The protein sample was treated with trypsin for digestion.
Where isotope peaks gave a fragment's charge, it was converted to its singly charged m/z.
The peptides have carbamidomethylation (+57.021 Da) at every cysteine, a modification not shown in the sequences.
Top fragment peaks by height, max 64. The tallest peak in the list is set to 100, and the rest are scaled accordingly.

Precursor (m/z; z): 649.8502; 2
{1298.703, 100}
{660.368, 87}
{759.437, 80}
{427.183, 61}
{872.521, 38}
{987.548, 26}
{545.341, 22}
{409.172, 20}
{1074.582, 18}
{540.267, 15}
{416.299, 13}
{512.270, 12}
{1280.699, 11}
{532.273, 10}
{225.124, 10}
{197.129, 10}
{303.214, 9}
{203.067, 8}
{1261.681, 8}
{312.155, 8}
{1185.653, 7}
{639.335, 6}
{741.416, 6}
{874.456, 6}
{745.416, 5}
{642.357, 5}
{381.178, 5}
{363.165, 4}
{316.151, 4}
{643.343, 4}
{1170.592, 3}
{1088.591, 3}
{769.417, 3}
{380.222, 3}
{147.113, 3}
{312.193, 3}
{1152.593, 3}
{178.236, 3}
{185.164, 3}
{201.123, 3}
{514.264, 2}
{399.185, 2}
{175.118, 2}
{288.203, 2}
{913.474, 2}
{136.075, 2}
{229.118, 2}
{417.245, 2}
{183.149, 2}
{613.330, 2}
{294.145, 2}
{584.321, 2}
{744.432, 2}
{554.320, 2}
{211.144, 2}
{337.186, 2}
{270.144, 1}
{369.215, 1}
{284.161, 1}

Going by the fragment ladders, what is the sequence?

Precursor (2+) at m/z 649.8502: neutral mass 1297.686 Da.

y-ion series, C-terminus onward, starting at 19.018 (water plus a proton):
y1 147.113: +128.095 = K
y2 303.214: +156.101 = R
y3 416.299: +113.085 = L/I
y4 545.341: +129.042 = E
y5 660.368: +115.027 = D
y6 759.437: +99.069 = V
y7 872.521: +113.084 = L/I
y8 987.548: +115.027 = D
y9 1074.582: +87.034 = S
Remaining mass between the last y ion and MH+: 224.11 = a gap that this step does not resolve

Starting from a proton (1.007), the b series reads from the N-terminus:
b? 225.124: +224.117 = a gap that this step does not resolve
b? 312.155: +87.031 = S
b? 427.183: +115.028 = D
b? 540.267: +113.084 = L/I
b? 639.335: +99.068 = V
b? 1152.593: +513.258 = a gap that this step does not resolve
Interval from the last b ion to the full peptide (MH+ less H2O): 128.09 = K

Together the steps give <224.117>SDLVDELRK, with each open stretch written as its mass. Mass does not tell L from I, so L stands for either.

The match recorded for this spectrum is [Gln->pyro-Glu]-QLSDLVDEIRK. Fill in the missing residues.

224.117 Da is [Gln->pyro-Glu]-QL, whose residues add up to 224.116.
Total: 1297.688 Da calculated, 1297.686 Da from the precursor.

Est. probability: 99%
Fragment assignments:
* 147.113 = y1
* 197.129 = a2
* 201.123 = LS internal
* 203.067 = SD internal
* 225.124 = b2
* 229.118 = DL internal
* 284.161 = a3
* 294.145 = b3-H2O
* 303.214 = y2
* 312.155 = b3
* 316.151 = LSD internal
* 380.222 = y6^2
* 399.185 = a4
* 409.172 = b4-H2O
* 416.299 = y3
* 427.183 = b4
* 512.270 = a5
* 514.264 = DEIR internal
* 540.267 = b5
* 545.341 = y4
* 639.335 = b6
* 642.357 = y5-H2O
* 643.343 = y5-NH3
* 660.368 = y5
* 759.437 = y6
* 872.521 = y7
* 987.548 = y8
* 1074.582 = y9
* 1152.593 = b10
* 1298.703 = precursor